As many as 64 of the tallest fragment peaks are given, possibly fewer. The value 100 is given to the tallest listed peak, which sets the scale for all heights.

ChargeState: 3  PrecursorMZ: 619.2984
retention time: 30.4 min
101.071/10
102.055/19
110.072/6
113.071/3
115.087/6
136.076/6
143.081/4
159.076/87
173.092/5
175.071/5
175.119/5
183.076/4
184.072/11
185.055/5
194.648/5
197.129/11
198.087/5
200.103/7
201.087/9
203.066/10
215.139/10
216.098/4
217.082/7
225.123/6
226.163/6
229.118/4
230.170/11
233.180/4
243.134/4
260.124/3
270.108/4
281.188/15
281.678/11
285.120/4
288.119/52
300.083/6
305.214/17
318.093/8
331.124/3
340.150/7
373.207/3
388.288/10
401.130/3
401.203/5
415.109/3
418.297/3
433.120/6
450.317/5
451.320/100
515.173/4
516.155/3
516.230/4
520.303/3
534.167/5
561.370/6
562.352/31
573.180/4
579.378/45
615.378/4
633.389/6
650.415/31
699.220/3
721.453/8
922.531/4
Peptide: SAEIDSDDTGGSAAQK[TMTpro]
Confidence in the match: near certain
Modifications: a TMTpro tag on K16
Elemental formula: C68[13C]7H123N19[15N]2O33
Monoisotopic mass: 1854.8768 Da
Explained intensity: 80%
Bonds covered: 9 of 15
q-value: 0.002
Protein: Kinesin-1 heavy chain (KIF5B, P33176)
Protein positions: 814-829
Species: Homo sapiens
Measured neutral mass: 1854.873 Da
What each peak is:
101.071 → imm Q
102.055 → imm E
115.087 → int. AA-CO
143.081 → int. AA
159.076 → b2
173.092 → int. AE-CO
175.071 → int. DS-CO
183.076 → int. AE-H2O
185.055 → int. DS-H2O
198.087 → int. TGG-H2O
200.103 → int. AQ
201.087 → int. AE
203.066 → int. DS
215.139 → int. EI-CO
216.098 → int. TGG
217.082 → int. DT
225.123 → int. EI-H2O
226.163 → y1++
229.118 → int. ID
243.134 → int. EI
260.124 → a3
270.108 → b3-H2O
281.678 → y2-NH3++
288.119 → b3
300.083 → int. DSD-H2O
305.214 → intact tag
318.093 → int. DSD
331.124 → int. DTGG
373.207 → a4
401.203 → b4
433.120 → int. DSDD
451.320 → y1
516.230 → b5
561.370 → y2-H2O
562.352 → y2-NH3
579.378 → y2
633.389 → y3-NH3
650.415 → y3
721.453 → y4
922.531 → y7

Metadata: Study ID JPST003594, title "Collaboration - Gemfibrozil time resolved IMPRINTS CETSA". In terms of species, the sample is from Homo sapiens. Sample details: strain: PC3; fraction: 12. Peptides were generated by digestion with trypsin. Tandem mass spectra were obtained on Q Exactive by means of HCD fragmentation.